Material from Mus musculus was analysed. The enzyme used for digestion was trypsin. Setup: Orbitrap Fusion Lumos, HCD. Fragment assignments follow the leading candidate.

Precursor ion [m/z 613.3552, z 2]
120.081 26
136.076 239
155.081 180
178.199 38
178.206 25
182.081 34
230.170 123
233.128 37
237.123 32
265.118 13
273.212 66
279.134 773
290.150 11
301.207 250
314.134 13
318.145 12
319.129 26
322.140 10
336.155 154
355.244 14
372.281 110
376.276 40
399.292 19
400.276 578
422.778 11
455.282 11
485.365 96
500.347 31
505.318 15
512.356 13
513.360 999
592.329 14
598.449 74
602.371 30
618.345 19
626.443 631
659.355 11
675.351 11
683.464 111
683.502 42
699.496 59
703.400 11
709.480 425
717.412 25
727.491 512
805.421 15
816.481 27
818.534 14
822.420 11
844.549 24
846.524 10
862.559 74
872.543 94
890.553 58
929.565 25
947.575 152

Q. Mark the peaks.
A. 136.08 (immonium Y), 155.08 (internal-GP), 182.08 (y1), 230.17 (cleaved tag), 237.12 (internal-TY-CO), 265.12 (internal-TY), 273.21 (a1), 279.13 (y2), 301.21 (b1), 318.15 (y3-H2O), 322.14 (internal-TYG), 336.16 (y3), 372.28 (a2), 400.28 (b2), 485.37 (a3), 513.36 (b3), 598.45 (a4), 626.44 (b4), 699.50 (a5), 709.48 (b5-H2O), 727.49 (b5), 862.56 (a6), 872.54 (b6-H2O), 890.55 (b6), 929.57 (b7-H2O), 947.58 (b7)

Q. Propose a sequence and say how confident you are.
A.
#1 [TMT6plex]-AVLITYGPY (confidence 99%)